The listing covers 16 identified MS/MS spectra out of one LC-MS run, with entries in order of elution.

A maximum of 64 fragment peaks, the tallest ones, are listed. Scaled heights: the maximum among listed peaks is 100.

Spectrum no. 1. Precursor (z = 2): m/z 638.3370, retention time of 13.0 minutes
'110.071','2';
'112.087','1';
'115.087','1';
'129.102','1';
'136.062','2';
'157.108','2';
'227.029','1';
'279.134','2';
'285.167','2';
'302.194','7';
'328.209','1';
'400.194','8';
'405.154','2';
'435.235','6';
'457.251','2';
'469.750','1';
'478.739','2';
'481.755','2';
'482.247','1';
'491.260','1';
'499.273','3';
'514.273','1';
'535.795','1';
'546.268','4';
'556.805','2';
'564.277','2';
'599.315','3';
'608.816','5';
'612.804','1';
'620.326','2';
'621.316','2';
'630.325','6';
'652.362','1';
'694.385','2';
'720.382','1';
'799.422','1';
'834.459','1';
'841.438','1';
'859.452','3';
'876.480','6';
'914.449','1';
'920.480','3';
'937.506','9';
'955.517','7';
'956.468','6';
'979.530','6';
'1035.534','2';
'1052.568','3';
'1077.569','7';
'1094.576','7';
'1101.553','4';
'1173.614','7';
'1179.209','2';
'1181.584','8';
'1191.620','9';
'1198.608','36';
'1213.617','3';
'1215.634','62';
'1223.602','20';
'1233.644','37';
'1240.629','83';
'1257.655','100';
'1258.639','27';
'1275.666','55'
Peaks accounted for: 1275.67 parent, 400.19 b3, 1077.57 b8-NH3, 876.48 y6, 435.24 y3, 979.53 b7-H2O, 546.27 y4-H2O, 1101.55 y8-H2O, 499.27 b7++, 859.45 y6-NH3, 279.13 y2, 564.28 y4, 285.17 b2, 694.39 b5-H2O, 112.09 immonium R-NH3, 841.44 b6, 720.38 y5
Assignment: RQDRRERPY
Confidence in the match: fairly confident, 90%
Modifications: none | Monoisotopic mass: 1274.6592 Da | Bond coverage: 6 of 8 | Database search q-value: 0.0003 | Source protein: RNA-binding protein FUS (FUS, P35637) | Taxon: Homo sapiens | Residues whose order the peaks leave open: R1-Q2, P8-Y9

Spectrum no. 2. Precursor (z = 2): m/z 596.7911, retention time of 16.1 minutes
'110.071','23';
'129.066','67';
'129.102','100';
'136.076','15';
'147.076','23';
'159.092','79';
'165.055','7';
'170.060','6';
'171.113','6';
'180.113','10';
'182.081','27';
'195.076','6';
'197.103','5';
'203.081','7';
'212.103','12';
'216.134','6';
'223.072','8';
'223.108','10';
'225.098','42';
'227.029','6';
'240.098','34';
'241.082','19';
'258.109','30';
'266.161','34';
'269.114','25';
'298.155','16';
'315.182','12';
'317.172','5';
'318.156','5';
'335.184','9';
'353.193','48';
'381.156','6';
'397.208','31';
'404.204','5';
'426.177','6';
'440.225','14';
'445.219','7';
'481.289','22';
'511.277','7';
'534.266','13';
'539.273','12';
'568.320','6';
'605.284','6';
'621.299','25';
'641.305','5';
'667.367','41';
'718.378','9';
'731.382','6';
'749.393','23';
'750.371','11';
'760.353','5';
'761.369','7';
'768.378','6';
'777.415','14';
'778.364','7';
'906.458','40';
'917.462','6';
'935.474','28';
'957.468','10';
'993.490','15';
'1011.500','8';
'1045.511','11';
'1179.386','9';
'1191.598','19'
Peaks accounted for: 159.09 immonium W, 353.19 internal KSH, 225.10 internal SH, 906.46 b7-H2O, 240.10 b2-H2O, 266.16 internal HK, 397.21 y3, 258.11 b2, 935.47 y7, 182.08 y1, 269.11 y2, 621.30 y5, 749.39 y6, 110.07 immonium H, 481.29 internal KSHK, 241.08 b2-NH3, 993.49 b8-H2O, 136.08 immonium Y, 440.23 internal SHKS, 534.27 y4, 315.18 internal WK, 539.27 internal WKSH, 335.18 internal KSH-H2O, 1011.50 b8, 778.36 b6-H2O, 216.13 internal KS, 917.46 y7-H2O, 731.38 y6-H2O, 426.18 b3-H2O, 641.31 b5-H2O, 197.10 internal SH-CO
Assignment: EQWKSHKSY
Confidence in the match: confident, 99%
Modifications: none | Monoisotopic mass: 1191.5673 Da | Bond coverage: 7 of 8 | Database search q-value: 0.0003 | Source protein: Immunoglobulin lambda constant 3 (IGLC3, P0DOY3) | Taxon: Homo sapiens | Residues whose order the peaks leave open: E1-Q2

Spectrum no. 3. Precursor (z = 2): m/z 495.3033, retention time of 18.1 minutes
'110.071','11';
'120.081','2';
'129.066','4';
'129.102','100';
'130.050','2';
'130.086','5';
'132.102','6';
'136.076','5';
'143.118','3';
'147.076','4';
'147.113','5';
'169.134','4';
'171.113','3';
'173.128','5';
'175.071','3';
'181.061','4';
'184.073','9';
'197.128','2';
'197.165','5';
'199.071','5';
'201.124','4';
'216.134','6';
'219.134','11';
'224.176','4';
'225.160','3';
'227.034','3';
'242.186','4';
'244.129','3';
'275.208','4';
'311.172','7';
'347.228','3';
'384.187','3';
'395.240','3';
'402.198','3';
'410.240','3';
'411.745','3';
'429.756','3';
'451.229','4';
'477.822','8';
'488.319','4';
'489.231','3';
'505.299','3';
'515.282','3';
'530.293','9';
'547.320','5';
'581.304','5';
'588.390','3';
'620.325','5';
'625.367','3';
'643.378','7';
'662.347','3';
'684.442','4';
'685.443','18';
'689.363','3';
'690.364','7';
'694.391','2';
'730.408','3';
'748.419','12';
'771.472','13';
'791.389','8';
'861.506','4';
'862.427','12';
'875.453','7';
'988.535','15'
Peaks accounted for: 771.47 b7, 748.42 y7, 219.13 y2, 643.38 b6, 132.10 y1, 620.33 y6, 242.19 b2, 861.51 y8, 224.18 b2-H2O, 201.12 y2-H2O, 429.76 b8++, 730.41 y7-H2O, 402.20 internal KDAS, 225.16 b2-NH3, 347.23 y3, 505.30 y5, 625.37 b6-H2O
Assignment: KLKDASKSL
Confidence in the match: confident, 98%
Modifications: none | Monoisotopic mass: 988.5917 Da | Bond coverage: 7 of 8 | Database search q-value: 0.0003 | Source protein: COMM domain-containing protein 3 (COMMD3, Q9UBI1) | Taxon: Homo sapiens | Residues whose order the peaks leave open: A5-S6

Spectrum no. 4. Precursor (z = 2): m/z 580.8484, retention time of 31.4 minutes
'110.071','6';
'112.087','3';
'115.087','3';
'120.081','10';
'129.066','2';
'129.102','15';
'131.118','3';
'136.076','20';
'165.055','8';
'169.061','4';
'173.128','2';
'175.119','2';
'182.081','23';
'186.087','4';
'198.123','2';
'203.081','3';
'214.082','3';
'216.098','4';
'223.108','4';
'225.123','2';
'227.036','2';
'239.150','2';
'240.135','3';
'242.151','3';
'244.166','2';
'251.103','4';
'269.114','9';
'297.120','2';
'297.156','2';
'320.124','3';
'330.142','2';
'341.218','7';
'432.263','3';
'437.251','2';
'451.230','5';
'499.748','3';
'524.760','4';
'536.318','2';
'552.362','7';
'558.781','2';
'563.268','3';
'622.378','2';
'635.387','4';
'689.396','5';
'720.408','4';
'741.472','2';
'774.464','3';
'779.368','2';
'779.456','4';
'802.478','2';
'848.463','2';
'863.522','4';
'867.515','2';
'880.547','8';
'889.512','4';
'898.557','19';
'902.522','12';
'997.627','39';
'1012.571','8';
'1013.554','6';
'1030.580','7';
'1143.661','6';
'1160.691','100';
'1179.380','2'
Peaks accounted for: 1160.69 parent, 182.08 y1, 136.08 immonium Y, 902.52 y7-NH3, 880.55 b7, 1030.58 y8-NH3, 635.39 y5, 863.52 b7-NH3, 242.15 b2, 112.09 immonium R-NH3, 774.46 y6-NH3, 432.26 b7-NH3++, 536.32 y4, 225.12 b2-NH3, 437.25 y3
Assignment: IQQRVVRVY
Confidence in the match: confident, 99%
Modifications: none | Monoisotopic mass: 1159.6826 Da | Bond coverage: 6 of 8 | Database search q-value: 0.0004 | Source protein: Transmembrane protein 161A (TMEM161A, Q9NX61) | Taxon: Homo sapiens | Residues whose order the peaks leave open: I1-Q2, Q3-R4

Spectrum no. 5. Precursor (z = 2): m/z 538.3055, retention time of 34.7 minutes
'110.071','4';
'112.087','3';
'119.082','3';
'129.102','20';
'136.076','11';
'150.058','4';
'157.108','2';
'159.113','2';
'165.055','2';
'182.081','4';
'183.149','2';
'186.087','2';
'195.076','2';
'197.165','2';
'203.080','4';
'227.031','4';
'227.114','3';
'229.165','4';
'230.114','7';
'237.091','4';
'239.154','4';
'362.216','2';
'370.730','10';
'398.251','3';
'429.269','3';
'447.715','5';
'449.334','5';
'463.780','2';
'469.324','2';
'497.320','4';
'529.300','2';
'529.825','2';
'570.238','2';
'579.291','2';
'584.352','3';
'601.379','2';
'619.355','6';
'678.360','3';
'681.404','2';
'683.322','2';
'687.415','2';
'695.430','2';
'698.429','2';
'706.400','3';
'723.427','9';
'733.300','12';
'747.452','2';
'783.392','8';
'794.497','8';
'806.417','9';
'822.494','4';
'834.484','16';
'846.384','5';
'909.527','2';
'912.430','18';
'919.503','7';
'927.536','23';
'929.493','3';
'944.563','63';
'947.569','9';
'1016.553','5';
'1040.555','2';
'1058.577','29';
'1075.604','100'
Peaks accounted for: 1075.60 parent, 370.73 b6++, 723.43 b6-NH3, 806.42 y7, 919.50 y8, 150.06 y1, 237.09 y2, 497.32 b4, 822.49 b7-NH3, 112.09 immonium R-NH3, 584.35 b5, 678.36 y6, 398.25 b3, 463.78 b8++, 362.22 b6-NH3++, 529.30 parent-H2O++, 579.29 y5, 469.32 a4, 909.53 b8-NH3
Assignment: RIQVSRVSM
Confidence in the match: fairly confident, 90%
Modifications: none | Monoisotopic mass: 1074.5968 Da | Bond coverage: 8 of 8 | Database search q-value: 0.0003 | Source protein: Diacylglycerol kinase zeta (DGKZ, Q13574) | Taxon: Homo sapiens | Residues whose order the peaks leave open: none

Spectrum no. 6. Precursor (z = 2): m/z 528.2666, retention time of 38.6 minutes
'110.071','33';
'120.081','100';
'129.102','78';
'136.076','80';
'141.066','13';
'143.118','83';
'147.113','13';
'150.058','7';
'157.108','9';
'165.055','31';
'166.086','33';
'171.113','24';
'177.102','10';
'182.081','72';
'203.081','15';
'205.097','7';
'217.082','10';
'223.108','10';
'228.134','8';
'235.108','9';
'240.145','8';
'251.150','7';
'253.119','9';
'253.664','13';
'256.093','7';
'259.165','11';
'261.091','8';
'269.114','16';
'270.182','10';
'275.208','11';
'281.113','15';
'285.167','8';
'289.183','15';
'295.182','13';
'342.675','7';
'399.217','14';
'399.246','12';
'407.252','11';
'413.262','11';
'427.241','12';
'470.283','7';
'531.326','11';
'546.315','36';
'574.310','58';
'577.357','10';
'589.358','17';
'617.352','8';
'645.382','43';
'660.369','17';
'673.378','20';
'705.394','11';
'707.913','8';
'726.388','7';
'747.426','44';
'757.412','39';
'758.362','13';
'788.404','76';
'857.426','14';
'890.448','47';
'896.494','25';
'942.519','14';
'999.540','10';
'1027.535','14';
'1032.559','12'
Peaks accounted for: 120.08 immonium F, 890.45 b8, 757.41 b7-H2O, 166.09 y1, 589.36 a5, 281.11 y2, 413.26 b3, 285.17 b2, 617.35 b5, 470.28 b4
Assignment: RQKGFGTDF
Confidence in the match: confident, 99%
Modifications: none | Monoisotopic mass: 1054.5196 Da | Bond coverage: 6 of 8 | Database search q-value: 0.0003 | Source protein: Beta-hexosaminidase subunit beta (HEXB, P07686) | Taxon: Homo sapiens | Residues whose order the peaks leave open: R1-Q2, G6-T7
Probable co-eluting peptide: RQAAFVDSY [z=2] - 182.08 y1, 269.11 y2, 427.24 b4, 574.31 b5, 673.38 b6, 788.40 b7

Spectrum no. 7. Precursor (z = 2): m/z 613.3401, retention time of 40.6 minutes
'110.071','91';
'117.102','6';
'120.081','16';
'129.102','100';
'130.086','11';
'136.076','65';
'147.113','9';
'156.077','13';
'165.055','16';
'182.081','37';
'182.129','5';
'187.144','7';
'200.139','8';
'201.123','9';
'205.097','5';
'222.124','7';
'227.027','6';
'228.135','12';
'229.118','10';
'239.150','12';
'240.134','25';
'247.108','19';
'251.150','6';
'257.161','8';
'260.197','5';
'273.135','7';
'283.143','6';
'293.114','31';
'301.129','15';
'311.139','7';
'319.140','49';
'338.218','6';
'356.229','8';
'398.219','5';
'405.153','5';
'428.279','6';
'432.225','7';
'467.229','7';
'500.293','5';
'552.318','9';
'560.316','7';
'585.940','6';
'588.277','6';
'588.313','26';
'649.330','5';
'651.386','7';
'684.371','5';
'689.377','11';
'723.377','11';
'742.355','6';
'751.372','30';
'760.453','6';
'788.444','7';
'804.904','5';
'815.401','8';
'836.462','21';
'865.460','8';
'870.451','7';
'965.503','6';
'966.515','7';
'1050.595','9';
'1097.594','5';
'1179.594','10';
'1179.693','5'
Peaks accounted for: 110.07 immonium H, 136.08 immonium Y, 319.14 y2, 182.08 y1, 240.13 b2-NH3, 120.08 immonium F, 301.13 y2-H2O, 239.15 b2-H2O, 552.32 internal KYFI, 356.23 b3, 257.16 b2, 870.45 y6, 432.23 y3, 742.36 y5, 338.22 b3-H2O, 398.22 internal FIH
Assignment: KQVKYFIHY
Confidence in the match: confident, 99%
Modifications: none | Monoisotopic mass: 1224.6655 Da | Bond coverage: 6 of 8 | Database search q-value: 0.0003 | Source protein: Mortality factor 4-like protein 1 (MORF4L1, Q9UBU8) | Taxon: Homo sapiens | Residues whose order the peaks leave open: K1-Q2, Y5-F6

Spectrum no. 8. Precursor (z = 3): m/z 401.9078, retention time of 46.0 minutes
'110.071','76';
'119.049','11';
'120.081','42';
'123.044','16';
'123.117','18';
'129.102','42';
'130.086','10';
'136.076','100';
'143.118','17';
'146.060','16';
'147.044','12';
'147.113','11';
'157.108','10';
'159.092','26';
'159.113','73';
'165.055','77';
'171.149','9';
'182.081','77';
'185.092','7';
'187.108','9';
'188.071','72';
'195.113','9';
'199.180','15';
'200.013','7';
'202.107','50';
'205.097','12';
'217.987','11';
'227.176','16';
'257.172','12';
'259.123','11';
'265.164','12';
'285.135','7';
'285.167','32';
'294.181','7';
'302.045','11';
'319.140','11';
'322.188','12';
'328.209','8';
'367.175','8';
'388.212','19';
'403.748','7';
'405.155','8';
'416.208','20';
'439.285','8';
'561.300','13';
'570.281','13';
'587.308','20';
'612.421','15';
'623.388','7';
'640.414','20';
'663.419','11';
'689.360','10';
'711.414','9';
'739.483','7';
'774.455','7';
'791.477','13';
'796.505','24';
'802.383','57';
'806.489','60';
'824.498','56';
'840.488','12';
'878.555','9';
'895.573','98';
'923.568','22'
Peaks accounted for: 136.08 immonium Y, 895.57 a8, 182.08 y1, 806.49 b7-H2O, 824.50 b7, 796.51 a7, 923.57 b8, 640.41 b5, 612.42 a5, 403.75 b7-H2O++, 623.39 b5-NH3
Assignment: KLREIPSVVY
Confidence in the match: fairly confident, 90%
Modifications: none | Monoisotopic mass: 1202.7023 Da | Bond coverage: 4 of 9 | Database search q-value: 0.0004 | Source protein: Leucine-rich repeat protein SHOC-2 (SHOC2, Q9UQ13) | Taxon: Homo sapiens | Residues whose order the peaks leave open: K1-I5, P6-S7

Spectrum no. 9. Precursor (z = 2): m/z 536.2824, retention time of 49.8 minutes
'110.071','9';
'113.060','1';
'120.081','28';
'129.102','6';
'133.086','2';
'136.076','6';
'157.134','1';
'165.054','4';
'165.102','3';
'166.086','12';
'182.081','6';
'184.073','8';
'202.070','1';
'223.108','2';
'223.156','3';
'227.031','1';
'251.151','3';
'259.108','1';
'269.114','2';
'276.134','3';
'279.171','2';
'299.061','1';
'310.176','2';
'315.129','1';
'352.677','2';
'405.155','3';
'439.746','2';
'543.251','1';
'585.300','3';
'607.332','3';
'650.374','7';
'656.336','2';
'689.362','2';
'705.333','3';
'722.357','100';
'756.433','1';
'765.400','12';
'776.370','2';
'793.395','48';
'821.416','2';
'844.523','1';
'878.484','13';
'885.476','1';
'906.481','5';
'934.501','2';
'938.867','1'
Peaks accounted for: 722.36 b6, 793.40 b7, 120.08 immonium F, 878.48 a8, 166.09 y1, 765.40 a7, 110.07 immonium H, 906.48 b8, 223.16 a2, 251.15 b2, 705.33 b6-NH3, 607.33 b5, 934.50 y8, 279.17 y2, 821.42 y7, 776.37 b7-NH3, 352.68 b6-H2O++
Assignment: HLRAEDALF
Confidence in the match: confident, 99%
Modifications: none | Monoisotopic mass: 1070.5509 Da | Bond coverage: 6 of 8 | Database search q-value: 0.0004 | Source protein: Gamma-aminobutyric acid receptor-associated protein (GABARAP, O95166) | Taxon: Homo sapiens | Residues whose order the peaks leave open: R3-E5

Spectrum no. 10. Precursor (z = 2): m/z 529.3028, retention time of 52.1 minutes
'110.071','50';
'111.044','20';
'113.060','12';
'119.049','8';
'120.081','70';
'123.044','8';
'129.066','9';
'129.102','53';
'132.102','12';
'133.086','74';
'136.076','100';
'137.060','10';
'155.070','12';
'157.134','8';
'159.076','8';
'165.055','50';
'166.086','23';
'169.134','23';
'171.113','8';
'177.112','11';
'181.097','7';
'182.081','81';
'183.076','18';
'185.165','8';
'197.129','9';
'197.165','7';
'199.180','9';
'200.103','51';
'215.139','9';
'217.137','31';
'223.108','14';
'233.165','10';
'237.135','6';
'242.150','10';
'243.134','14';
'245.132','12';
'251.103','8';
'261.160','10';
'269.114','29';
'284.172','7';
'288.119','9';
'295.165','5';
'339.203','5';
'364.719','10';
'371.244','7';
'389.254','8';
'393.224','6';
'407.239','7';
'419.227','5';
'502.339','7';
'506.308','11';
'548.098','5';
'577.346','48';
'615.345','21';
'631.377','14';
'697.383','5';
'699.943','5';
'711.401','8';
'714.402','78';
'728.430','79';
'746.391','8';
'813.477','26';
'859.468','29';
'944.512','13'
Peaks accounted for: 714.40 y6, 120.08 immonium F, 110.07 immonium H, 577.35 y5, 217.14 a2, 813.48 y7, 166.09 y1, 944.51 y8, 245.13 b2, 506.31 y4, 407.24 y7++, 393.22 y3, 697.38 y6-NH3
Assignment: IMVHALRAF
Confidence in the match: confident, 99%
Modifications: none | Monoisotopic mass: 1056.5903 Da | Bond coverage: 7 of 8 | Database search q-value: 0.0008 | Source protein: DNA-dependent protein kinase catalytic subunit (PRKDC, P78527) | Taxon: Homo sapiens | Residues whose order the peaks leave open: R7-A8

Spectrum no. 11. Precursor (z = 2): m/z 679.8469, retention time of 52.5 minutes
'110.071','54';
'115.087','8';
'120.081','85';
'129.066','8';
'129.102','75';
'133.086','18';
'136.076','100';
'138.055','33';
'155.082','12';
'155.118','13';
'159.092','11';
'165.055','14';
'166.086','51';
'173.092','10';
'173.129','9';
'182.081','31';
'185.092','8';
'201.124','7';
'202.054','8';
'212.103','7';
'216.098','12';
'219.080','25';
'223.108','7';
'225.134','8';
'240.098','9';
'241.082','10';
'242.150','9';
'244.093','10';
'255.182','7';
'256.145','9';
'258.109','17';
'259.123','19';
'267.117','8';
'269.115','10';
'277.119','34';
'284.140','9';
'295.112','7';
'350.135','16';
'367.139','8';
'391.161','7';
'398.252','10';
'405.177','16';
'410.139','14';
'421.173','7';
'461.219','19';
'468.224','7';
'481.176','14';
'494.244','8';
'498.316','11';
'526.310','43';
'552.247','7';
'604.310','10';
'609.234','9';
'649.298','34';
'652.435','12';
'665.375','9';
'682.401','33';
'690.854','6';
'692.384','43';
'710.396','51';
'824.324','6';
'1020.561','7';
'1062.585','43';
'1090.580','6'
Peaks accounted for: 136.08 immonium Y, 710.40 b6, 526.31 b4, 1062.59 a9, 692.38 b6-H2O, 649.30 y5, 682.40 a6, 182.08 y1, 498.32 a4, 159.09 immonium W, 269.12 y2, 398.25 b3, 468.22 internal SPPW, 552.25 y4, 1090.58 b9
Assignment: RQIQPSPPWSY
Confidence in the match: confident, 99%
Modifications: none | Monoisotopic mass: 1357.6779 Da | Bond coverage: 6 of 10 | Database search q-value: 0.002 | Source protein: Runt-related transcription factor 1 (RUNX1, Q01196) | Taxon: Homo sapiens | Residues whose order the peaks leave open: R1-I3, P5-S6, P8-W9

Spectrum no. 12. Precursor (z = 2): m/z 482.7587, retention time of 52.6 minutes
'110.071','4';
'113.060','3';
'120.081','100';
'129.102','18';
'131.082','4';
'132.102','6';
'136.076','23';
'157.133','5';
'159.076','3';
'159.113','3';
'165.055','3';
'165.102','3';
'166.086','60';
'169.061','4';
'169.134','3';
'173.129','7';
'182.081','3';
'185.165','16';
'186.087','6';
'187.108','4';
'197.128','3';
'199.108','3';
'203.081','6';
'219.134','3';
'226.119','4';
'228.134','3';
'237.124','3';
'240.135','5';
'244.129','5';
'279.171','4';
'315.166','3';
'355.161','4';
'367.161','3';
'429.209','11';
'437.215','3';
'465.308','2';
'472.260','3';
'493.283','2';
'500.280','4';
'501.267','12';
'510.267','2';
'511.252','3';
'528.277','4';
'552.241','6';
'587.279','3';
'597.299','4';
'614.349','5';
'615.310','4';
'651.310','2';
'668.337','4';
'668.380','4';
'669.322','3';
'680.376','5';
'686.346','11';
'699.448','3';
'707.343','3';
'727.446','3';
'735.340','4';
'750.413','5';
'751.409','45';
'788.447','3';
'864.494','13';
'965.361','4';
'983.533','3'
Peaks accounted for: 120.08 immonium F, 166.09 y1, 429.21 b4, 686.35 b7, 186.09 b2, 244.13 internal KD, 279.17 y2, 528.28 b5, 615.31 b6, 668.34 b7-H2O, 169.06 b2-NH3, 131.08 internal SA-CO, 187.11 internal VS, 597.30 b6-H2O, 500.28 a5, 669.32 b7-NH3, 159.11 internal VS-CO, 159.08 internal SA, 511.25 b5-NH3, 510.27 b5-H2O
Assignment: GQKDVSALF
Confidence in the match: confident, 99%
Modifications: none | Monoisotopic mass: 963.5025 Da | Bond coverage: 6 of 8 | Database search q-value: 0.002 | Source protein: Histone acetyltransferase KAT6A (KAT6A, Q92794) | Taxon: Homo sapiens | Residues whose order the peaks leave open: G1-Q2, K3-D4

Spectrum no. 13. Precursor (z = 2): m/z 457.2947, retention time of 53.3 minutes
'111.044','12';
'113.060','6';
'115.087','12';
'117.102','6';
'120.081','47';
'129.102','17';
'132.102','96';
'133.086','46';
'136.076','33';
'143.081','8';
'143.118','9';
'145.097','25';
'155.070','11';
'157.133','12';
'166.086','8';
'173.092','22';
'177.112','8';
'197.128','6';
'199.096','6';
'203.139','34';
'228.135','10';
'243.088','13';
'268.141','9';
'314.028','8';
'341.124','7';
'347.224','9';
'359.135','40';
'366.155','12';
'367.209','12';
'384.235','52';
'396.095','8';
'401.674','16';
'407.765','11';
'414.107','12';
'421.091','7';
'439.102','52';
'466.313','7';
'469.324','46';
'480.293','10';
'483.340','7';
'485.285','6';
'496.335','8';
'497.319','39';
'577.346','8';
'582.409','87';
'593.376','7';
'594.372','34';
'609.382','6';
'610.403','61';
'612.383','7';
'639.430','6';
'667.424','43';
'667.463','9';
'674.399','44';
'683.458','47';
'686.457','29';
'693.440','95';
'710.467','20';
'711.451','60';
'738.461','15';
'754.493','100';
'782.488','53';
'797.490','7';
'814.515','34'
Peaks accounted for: 754.49 a7, 132.10 y1, 693.44 b6-H2O, 582.41 a5, 610.40 b5, 711.45 b6, 782.49 b7, 384.24 b3, 683.46 a6, 469.32 a4, 497.32 b4, 203.14 y2, 814.52 y7, 686.46 y6, 367.21 b3-NH3, 407.77 y7++, 228.14 b2, 480.29 b4-NH3, 347.22 b6-H2O++, 797.49 y7-NH3, 593.38 b5-NH3
Assignment: VQRILTAL
Confidence in the match: confident, 99%
Modifications: none | Monoisotopic mass: 912.5757 Da | Bond coverage: 7 of 7 | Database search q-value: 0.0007 | Source protein: RalA-binding protein 1 (RALBP1, Q15311) | Taxon: Homo sapiens | Residues whose order the peaks leave open: none

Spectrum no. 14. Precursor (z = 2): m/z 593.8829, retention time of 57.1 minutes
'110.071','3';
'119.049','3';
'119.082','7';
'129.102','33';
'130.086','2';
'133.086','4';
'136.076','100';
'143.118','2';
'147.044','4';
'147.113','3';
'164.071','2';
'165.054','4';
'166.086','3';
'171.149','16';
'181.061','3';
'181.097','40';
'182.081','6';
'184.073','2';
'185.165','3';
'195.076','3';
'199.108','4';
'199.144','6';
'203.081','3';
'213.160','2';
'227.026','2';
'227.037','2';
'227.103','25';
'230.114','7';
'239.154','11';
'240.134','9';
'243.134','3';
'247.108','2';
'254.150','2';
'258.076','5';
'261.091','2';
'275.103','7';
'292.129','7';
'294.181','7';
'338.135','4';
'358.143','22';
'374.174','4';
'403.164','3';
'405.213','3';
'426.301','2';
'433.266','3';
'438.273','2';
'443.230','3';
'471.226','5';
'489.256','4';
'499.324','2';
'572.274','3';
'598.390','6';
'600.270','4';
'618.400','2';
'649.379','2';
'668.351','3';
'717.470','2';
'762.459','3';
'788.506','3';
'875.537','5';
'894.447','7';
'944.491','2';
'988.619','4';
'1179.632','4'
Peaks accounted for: 129.10 y1-H2O, 171.15 a2, 199.14 b2, 875.54 y8, 988.62 y9, 147.11 y1, 788.51 y7, 438.27 y8++, 618.40 y5, 130.09 y1-NH3, 717.47 y6
Assignment: VVLSAVKVLMK
Confidence in the match: fairly confident, 90%
Modifications: none | Monoisotopic mass: 1185.7519 Da | Bond coverage: 6 of 10 | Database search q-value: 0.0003 | Residues whose order the peaks leave open: K7-M10

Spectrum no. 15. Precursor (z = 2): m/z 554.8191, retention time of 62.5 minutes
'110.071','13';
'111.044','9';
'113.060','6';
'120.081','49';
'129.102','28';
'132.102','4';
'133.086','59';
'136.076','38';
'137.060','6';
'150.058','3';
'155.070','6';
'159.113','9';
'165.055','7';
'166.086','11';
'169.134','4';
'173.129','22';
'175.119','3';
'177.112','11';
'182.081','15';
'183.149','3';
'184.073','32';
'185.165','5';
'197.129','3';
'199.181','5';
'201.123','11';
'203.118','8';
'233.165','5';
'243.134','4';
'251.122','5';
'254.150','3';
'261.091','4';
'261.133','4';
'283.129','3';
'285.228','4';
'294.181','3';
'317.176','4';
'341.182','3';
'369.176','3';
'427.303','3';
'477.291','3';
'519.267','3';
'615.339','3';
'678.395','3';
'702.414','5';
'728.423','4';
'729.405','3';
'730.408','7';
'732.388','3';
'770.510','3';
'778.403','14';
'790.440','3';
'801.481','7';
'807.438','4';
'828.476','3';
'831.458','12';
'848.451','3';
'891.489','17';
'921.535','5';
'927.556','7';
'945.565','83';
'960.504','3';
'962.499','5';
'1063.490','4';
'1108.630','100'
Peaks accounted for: 1108.63 parent, 136.08 immonium Y, 173.13 a2, 891.49 y7-NH3, 182.08 y1, 778.40 y6-NH3, 201.12 b2, 927.56 b8
Assignment: SLLGRIMRY
Confidence in the match: fairly confident, 85%
Modifications: none | Monoisotopic mass: 1107.6223 Da | Bond coverage: 2 of 8 | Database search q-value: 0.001 | Source protein: Protein phosphatase 1L (PPM1L, Q5SGD2) | Taxon: Homo sapiens | Residues whose order the peaks leave open: S1-L2, L3-R8

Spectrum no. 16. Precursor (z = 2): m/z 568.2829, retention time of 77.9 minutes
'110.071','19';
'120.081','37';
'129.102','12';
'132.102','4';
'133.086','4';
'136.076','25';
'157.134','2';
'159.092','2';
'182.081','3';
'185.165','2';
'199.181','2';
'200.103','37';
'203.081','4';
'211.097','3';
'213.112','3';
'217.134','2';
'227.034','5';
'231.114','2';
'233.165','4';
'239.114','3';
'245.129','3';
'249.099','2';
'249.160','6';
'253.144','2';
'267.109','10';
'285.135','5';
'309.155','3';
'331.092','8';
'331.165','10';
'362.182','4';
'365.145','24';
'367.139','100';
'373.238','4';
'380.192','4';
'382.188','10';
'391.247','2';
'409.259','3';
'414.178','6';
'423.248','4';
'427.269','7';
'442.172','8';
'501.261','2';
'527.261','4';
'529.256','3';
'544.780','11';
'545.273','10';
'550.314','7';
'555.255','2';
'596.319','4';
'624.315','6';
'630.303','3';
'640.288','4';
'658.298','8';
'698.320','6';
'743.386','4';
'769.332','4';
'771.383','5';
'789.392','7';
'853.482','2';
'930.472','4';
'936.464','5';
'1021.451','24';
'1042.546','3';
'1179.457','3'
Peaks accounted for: 120.08 immonium F, 200.10 b2, 110.07 immonium H, 545.27 y4, 382.19 internal PFH, 789.39 y6, 414.18 internal FHE, 624.32 internal PFHEL, 771.38 y6-H2O, 936.46 y7, 380.19 internal HEL, 527.26 y4-H2O, 362.18 internal HEL-H2O, 529.26 internal FPFH
Assignment: AQFPFHELF
Confidence in the match: fairly confident, 90%
Modifications: none | Monoisotopic mass: 1134.5498 Da | Bond coverage: 3 of 8 | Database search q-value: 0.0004 | Source protein: Ectopic P granules protein 5 homolog (EPG5, Q9HCE0) | Taxon: Homo sapiens | Residues whose order the peaks leave open: A1-Q2, P4-F5, H6-F9

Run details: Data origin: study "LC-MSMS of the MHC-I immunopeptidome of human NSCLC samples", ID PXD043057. Sample origin: Homo sapiens. Conditions of this sample: material: lung tumor tissue; clinical group: non-small cell lung carcinoma; extract: MHC class I immunoprecipitation (W6/32), eluted peptides. No protease was used to prepare these peptides. Instrument for these spectra: orbitrap.